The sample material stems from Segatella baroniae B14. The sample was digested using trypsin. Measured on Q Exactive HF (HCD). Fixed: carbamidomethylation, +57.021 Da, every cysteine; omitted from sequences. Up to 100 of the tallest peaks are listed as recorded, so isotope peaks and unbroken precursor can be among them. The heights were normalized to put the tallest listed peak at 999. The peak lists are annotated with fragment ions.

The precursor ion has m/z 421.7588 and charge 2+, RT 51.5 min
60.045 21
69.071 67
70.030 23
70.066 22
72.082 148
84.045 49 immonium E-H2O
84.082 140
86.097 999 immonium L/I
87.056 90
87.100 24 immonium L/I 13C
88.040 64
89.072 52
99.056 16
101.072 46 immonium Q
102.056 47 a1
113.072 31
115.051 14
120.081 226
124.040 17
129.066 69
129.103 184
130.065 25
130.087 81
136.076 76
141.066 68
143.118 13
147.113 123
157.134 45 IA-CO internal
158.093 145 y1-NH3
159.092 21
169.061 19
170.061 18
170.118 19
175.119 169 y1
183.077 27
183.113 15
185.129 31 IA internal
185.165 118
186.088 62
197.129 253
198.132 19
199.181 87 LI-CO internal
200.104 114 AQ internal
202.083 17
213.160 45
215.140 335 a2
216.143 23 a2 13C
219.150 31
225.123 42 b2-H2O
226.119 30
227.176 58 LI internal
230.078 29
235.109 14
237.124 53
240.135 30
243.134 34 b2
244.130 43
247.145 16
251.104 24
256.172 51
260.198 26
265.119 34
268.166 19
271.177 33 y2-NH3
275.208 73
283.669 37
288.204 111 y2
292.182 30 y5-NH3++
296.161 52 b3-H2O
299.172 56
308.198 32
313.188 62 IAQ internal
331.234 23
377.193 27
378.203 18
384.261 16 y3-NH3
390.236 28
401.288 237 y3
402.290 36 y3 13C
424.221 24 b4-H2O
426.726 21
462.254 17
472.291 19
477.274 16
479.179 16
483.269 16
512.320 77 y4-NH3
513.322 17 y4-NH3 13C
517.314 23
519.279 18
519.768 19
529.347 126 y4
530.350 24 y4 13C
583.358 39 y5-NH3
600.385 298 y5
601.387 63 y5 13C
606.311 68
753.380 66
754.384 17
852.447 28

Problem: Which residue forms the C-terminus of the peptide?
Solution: Arginine, written R.

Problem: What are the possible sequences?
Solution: {"EIAQLIR": "99%"}
Another precursor seems to contribute: NAIIVFSEDKK, charge 3, m/z 421.90; its peaks: 147.113 [y1], 186.088 [b2], 275.208 [y2], 299.172 [b3], 390.236 [y3], 519.279 [y4], 606.311 [y5], 753.380 [y6], 852.447 [y7]